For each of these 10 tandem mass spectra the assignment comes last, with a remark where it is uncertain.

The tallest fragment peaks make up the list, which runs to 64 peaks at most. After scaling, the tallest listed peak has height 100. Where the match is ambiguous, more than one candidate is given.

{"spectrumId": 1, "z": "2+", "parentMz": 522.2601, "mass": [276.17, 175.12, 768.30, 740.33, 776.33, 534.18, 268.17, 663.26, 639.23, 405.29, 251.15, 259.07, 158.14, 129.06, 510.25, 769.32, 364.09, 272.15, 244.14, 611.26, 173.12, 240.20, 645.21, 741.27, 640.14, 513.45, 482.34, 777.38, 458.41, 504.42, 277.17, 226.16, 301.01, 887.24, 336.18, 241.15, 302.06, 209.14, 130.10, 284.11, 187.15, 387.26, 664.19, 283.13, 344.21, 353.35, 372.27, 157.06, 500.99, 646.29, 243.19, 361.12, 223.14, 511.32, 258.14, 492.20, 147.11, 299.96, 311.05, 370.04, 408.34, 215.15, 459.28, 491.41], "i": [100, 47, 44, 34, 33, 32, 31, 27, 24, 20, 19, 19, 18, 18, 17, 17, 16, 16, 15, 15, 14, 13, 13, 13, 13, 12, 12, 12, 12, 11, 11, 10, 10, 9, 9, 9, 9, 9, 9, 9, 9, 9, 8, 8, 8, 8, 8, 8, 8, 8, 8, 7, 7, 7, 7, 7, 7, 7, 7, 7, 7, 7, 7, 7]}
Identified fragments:
m/z 276.17: y2
m/z 175.12: y1
m/z 768.30: b6
m/z 740.33: a6
m/z 776.33: y6
m/z 534.18: y4
m/z 268.17: b2
m/z 663.26: y5
m/z 639.23: b5
m/z 405.29: y3
m/z 251.15: b2-17
m/z 259.07: y2-17
m/z 510.25: b4
m/z 769.32: b6 isotope
m/z 364.09: b3-17
m/z 611.26: a5
m/z 240.20: a2
m/z 645.21: y5-18
m/z 640.14: b5 isotope
m/z 513.45: p-18^2
m/z 777.38: y6 isotope
m/z 664.19: y5 isotope
m/z 157.06: y1-18
m/z 511.32: b4 isotope
m/z 258.14: y2-18
m/z 492.20: b4-18
Top candidate: (-17.03)-QRLEEETR
Confidence in the match: confident
Modified residues: ammonia loss on the N-terminus | Elemental formula: C42H70N14O17 | From protein: Peripherin (Prph, P15331) | Location: 185-192

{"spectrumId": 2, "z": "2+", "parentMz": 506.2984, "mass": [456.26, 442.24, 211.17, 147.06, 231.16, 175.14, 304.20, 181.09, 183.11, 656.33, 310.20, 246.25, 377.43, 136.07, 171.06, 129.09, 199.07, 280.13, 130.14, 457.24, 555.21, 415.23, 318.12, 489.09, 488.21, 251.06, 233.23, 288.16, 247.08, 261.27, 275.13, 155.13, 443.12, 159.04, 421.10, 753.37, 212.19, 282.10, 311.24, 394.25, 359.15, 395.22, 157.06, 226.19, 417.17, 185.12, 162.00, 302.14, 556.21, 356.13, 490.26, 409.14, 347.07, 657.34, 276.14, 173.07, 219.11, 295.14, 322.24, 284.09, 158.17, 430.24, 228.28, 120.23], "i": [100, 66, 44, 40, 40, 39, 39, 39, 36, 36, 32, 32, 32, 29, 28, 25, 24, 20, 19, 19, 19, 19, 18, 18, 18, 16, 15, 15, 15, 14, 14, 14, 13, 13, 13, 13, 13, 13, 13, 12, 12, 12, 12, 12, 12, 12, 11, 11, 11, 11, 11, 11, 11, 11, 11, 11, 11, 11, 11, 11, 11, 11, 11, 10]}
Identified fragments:
m/z 456.26: y4
m/z 147.06: y1
m/z 231.16: a2
m/z 656.33: y6
m/z 246.25: y2
m/z 377.43: y7^2
m/z 129.09: y1-18
m/z 555.21: y5
m/z 753.37: y7
m/z 359.15: y3
m/z 356.13: b3
m/z 657.34: y6 isotope
m/z 120.23: immonium F
Top candidate: (-18.01)-EFPTVPLVK
Confidence in the match: confident
Modified residues: dehydration on the N-terminus | Elemental formula: C50H78N10O12 | From protein: UTP--glucose-1-phosphate uridylyltransferase (Ugp2, Q91ZJ5) | Location: 423-431

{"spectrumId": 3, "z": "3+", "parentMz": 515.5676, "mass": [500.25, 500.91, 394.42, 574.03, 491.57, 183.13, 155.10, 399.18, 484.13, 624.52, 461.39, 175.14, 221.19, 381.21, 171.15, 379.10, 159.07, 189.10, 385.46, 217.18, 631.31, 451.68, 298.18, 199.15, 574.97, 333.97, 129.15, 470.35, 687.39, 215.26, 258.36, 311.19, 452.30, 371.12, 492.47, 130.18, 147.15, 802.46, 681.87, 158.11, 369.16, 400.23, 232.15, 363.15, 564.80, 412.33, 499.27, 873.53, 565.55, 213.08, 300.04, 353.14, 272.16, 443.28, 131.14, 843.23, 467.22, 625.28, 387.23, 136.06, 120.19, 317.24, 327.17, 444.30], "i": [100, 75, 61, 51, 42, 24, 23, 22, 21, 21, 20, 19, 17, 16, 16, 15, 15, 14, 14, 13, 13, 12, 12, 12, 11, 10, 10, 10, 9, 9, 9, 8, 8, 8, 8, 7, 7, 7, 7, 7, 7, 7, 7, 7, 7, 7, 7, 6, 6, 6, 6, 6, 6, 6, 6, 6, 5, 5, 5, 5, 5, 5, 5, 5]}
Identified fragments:
m/z 500.25: y8^2
m/z 394.42: y6^2
m/z 574.03: y9^2
m/z 183.13: b2
m/z 155.10: a2
m/z 399.18: b4
m/z 624.52: y10^2
m/z 175.14: y1
m/z 381.21: b4-18
m/z 379.10: y3
m/z 385.46: y6-18^2
m/z 631.31: y5
m/z 451.68: y7^2
m/z 298.18: b3
m/z 333.97: y8^3
m/z 681.87: y11^2
m/z 158.11: y1-17
m/z 400.23: b4 isotope
m/z 232.15: y2
m/z 499.27: y4-17
m/z 120.19: immonium F
Top candidate: (-17.03)-QADTFPDRDHFGR
Confidence in the match: confident
Modified residues: ammonia loss on the N-terminus | Elemental formula: C67H93N21O22 | From protein: Methylcrotonoyl-CoA carboxylase beta chain, mitochondrial (Mccc2, Q3ULD5) | Location: 181-193

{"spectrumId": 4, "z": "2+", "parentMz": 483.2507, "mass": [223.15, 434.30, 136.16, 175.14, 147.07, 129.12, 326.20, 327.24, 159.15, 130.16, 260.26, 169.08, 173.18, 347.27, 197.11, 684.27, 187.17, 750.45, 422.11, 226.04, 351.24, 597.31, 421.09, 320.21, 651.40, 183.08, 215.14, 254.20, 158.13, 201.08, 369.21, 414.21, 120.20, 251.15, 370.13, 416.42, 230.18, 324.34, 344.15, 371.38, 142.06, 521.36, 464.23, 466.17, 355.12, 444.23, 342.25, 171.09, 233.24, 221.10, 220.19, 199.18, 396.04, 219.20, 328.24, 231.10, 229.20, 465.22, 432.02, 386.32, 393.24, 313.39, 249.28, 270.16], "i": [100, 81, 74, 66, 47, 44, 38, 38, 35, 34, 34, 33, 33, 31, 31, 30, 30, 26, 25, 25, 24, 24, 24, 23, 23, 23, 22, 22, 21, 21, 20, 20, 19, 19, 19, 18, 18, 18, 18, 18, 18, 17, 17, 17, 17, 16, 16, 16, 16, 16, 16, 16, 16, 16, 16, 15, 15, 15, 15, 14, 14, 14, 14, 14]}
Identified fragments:
m/z 434.30: y4
m/z 136.16: immonium Y
m/z 147.07: y1
m/z 129.12: y1-18
m/z 260.26: y2
m/z 169.08: b2
m/z 347.27: y3
m/z 684.27: y6
m/z 351.24: b4-18
m/z 597.31: y5
m/z 254.20: a3
m/z 369.21: b4
Top candidate: (-17.03)-QGLSYSSLK
Confidence in the match: confident
Modified residues: cyclisation to pyroglutamate on the N-terminus | Elemental formula: C43H68N10O15 | From protein: Interleukin-1 receptor accessory protein (Il1rap, Q61730) | Location: 560-568

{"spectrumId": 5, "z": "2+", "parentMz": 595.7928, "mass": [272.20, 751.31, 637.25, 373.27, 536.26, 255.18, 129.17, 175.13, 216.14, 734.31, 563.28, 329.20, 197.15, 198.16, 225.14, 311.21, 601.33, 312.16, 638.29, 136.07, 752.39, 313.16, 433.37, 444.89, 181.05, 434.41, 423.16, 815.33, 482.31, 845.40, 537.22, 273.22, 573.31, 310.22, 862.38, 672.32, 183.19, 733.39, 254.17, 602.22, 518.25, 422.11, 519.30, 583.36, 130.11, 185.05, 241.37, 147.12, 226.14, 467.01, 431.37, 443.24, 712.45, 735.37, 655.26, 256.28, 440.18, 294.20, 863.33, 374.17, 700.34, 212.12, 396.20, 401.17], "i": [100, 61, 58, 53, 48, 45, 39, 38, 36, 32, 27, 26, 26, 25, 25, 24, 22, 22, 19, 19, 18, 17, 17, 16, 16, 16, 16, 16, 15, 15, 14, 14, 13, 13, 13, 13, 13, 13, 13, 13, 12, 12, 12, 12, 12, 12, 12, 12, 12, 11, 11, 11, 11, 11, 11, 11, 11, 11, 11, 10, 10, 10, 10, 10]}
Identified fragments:
m/z 272.20: y2
m/z 751.31: y6
m/z 637.25: y5
m/z 373.27: y3
m/z 536.26: y4
m/z 255.18: y2-17
m/z 175.13: y1
m/z 734.31: y6-17
m/z 197.15: a2
m/z 225.14: b2
m/z 312.16: b3
m/z 136.07: immonium Y
m/z 752.39: y6 isotope
m/z 423.16: b4-17
m/z 862.38: y7-17
m/z 733.39: y6-18
m/z 254.17: y2-18
m/z 518.25: y4-18
m/z 422.11: b4-18
m/z 735.37: y6-17 isotope
m/z 655.26: b6
m/z 440.18: b4
m/z 294.20: b3-18
m/z 374.17: y3 isotope
Top candidate: (-17.03)-QLSQNTYTPR
Confidence in the match: confident
Modified residues: ammonia loss on the N-terminus | Elemental formula: C51H79N15O18 | From protein: Transferrin receptor protein 1 (Tfrc, Q62351) | Location: 148-157

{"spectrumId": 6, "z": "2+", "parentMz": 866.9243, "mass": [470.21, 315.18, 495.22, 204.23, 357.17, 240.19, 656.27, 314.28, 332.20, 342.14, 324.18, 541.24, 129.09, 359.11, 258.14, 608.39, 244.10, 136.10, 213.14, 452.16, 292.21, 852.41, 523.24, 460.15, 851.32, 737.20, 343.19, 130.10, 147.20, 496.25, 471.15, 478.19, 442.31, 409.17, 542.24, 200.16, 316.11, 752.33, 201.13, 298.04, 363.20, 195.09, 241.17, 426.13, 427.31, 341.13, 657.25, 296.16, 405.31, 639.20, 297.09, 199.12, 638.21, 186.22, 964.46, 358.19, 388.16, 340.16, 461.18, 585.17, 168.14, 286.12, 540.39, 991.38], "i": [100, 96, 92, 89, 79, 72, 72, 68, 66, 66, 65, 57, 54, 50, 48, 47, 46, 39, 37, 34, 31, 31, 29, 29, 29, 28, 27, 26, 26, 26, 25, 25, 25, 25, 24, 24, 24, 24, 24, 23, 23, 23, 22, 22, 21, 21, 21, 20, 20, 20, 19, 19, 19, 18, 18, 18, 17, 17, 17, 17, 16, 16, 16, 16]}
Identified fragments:
m/z 470.21: b4
m/z 495.22: y4
m/z 204.23: y2
m/z 656.27: b6
m/z 314.28: a3 or y3-18
m/z 332.20: y3
m/z 342.14: b3
m/z 324.18: b3-18
m/z 541.24: b5
m/z 129.09: y1-18
m/z 608.39: y5
m/z 136.10: immonium Y
m/z 213.14: b2
m/z 452.16: b4-18
m/z 523.24: b5-18
m/z 851.32: y7
m/z 147.20: y1
m/z 496.25: y4 isotope
m/z 471.15: b4 isotope
m/z 442.31: a4
m/z 542.24: b5 isotope
m/z 752.33: b7-17
m/z 195.09: b2-18
m/z 657.25: b6 isotope
m/z 639.20: b6-17
m/z 638.21: b6-18
m/z 186.22: y2-18
m/z 964.46: y8
Top candidate: (-17.03)-QTEQADLINELYQGK
Confidence in the match: confident
Modified residues: ammonia loss on the N-terminus | Elemental formula: C75H117N19O28 | From protein: Ubiquitin carboxyl-terminal hydrolase 47 (Usp47, Q8BY87) | Location: 290-304

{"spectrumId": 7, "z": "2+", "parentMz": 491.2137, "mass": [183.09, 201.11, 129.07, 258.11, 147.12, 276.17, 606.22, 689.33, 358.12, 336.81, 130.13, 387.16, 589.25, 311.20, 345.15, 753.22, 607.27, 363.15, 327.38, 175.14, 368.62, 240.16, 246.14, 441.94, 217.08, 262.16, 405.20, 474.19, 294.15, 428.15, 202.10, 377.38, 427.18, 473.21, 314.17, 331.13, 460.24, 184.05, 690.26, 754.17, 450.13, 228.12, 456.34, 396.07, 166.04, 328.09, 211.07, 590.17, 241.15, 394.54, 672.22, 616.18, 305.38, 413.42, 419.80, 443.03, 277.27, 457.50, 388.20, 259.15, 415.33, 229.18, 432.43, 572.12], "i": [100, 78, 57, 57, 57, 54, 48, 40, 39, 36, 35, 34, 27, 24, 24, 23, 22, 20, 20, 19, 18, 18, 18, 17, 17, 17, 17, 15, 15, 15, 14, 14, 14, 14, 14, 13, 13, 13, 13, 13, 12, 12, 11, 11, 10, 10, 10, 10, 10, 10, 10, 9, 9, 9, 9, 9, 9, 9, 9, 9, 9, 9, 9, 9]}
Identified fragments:
m/z 201.11: a2
m/z 129.07: y1-18
m/z 147.12: y1
m/z 276.17: y2
m/z 606.22: y5
m/z 358.12: b3-18
m/z 753.22: y6
m/z 607.27: y5 isotope
m/z 405.20: y3
m/z 377.38: y6^2
m/z 473.21: b4-17
m/z 754.17: y6 isotope
m/z 211.07: b2-18
Top candidate: EVM(+15.99)NSEEK
Confidence in the match: confident
Modified residues: oxidation on M3 | Elemental formula: C38H64N10O18S | From protein: Mitogen-activated protein kinase 10 (Mapk10, Q61831) | Location: 397-404

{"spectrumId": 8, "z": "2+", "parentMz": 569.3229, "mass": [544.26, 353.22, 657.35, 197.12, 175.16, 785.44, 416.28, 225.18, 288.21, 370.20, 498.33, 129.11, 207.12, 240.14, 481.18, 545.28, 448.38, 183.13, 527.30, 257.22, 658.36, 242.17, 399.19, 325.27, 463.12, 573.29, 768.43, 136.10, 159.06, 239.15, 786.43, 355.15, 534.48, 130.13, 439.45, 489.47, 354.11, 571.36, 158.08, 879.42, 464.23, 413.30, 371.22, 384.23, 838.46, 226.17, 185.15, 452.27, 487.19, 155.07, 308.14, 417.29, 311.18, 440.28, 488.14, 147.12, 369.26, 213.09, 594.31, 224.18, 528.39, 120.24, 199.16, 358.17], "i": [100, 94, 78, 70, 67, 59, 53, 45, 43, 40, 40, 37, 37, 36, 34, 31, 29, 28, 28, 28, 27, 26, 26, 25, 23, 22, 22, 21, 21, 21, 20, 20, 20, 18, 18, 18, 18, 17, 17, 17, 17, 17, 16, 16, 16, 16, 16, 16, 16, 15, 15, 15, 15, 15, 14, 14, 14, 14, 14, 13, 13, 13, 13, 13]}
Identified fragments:
m/z 544.26: y4
m/z 353.22: b3
m/z 657.35: y5
m/z 197.12: a2
m/z 175.16: y1
m/z 785.44: y6
m/z 416.28: y3
m/z 225.18: b2
m/z 288.21: y2
m/z 207.12: b2-18
m/z 481.18: b4
m/z 545.28: y4 isotope
m/z 527.30: y4-17
m/z 658.36: y5 isotope
m/z 399.19: y3-17
m/z 325.27: a3
m/z 768.43: y6-17
m/z 786.43: y6 isotope
m/z 354.11: b3 isotope
m/z 158.08: y1-17
m/z 417.29: y3 isotope
m/z 594.31: b5
Top candidate: (-17.03)-QLQQLQQLR
Confidence in the match: confident
Modified residues: ammonia loss on the N-terminus | Elemental formula: C49H84N16O15 | From protein: U4/U6.U5 tri-snRNP-associated protein 1 (Sart1, Q9Z315) | Location: 517-525

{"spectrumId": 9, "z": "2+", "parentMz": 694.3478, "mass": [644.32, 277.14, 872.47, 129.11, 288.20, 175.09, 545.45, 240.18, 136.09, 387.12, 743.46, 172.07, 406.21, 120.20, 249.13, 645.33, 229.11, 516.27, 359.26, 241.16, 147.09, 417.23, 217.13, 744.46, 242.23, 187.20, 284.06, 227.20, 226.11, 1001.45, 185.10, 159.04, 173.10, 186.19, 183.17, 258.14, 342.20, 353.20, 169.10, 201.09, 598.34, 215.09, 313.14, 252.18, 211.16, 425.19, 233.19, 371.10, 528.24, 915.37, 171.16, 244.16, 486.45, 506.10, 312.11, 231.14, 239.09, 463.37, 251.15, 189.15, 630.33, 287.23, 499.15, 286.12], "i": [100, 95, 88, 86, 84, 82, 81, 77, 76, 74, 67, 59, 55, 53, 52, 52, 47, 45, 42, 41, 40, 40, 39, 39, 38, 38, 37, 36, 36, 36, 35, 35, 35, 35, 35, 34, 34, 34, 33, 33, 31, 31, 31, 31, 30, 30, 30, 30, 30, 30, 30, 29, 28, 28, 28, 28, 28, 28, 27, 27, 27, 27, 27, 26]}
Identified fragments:
m/z 644.32: y5
m/z 872.47: y7
m/z 288.20: y2
m/z 175.09: y1
m/z 545.45: y4
m/z 240.18: b2
m/z 387.12: b3
m/z 743.46: y6
m/z 120.20: immonium F
m/z 516.27: b4
m/z 359.26: a3
m/z 417.23: y3
m/z 744.46: y6 isotope
m/z 1001.45: y8
m/z 528.24: y4-17
m/z 499.15: b4-17
Top candidate: (-17.03)-QQFEEVVQELR
Confidence in the match: confident
Modified residues: ammonia loss on the N-terminus | Elemental formula: C61H94N16O21 | From protein: Pleckstrin homology domain-containing family D member 1 (Plekhd1, B2RPU2) | Location: 199-209

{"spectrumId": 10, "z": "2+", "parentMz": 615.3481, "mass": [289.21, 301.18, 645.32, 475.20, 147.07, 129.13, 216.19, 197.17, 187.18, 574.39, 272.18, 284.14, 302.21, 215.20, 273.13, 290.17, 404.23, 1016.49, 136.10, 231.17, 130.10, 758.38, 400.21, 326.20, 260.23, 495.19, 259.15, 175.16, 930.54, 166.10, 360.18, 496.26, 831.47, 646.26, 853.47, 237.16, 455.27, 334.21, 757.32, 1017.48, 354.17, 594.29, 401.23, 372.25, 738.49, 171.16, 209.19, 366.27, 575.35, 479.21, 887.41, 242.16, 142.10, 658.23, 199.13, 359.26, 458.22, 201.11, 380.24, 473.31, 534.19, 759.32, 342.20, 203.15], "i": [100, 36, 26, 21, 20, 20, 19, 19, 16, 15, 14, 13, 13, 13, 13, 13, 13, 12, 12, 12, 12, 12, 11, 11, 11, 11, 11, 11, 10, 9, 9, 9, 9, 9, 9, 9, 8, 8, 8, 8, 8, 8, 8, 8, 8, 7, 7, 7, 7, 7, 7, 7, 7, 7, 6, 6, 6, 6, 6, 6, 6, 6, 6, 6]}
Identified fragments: none
Top candidate: unknown

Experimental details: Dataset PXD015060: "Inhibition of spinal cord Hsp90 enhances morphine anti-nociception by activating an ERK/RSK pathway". Material from Mus musculus was analysed. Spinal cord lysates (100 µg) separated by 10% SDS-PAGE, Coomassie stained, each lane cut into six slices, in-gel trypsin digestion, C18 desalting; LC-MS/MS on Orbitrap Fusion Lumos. Spectra were acquired on Orbitrap Fusion Lumos. Fragment masses are of low resolution, good to about 0.5 m/z.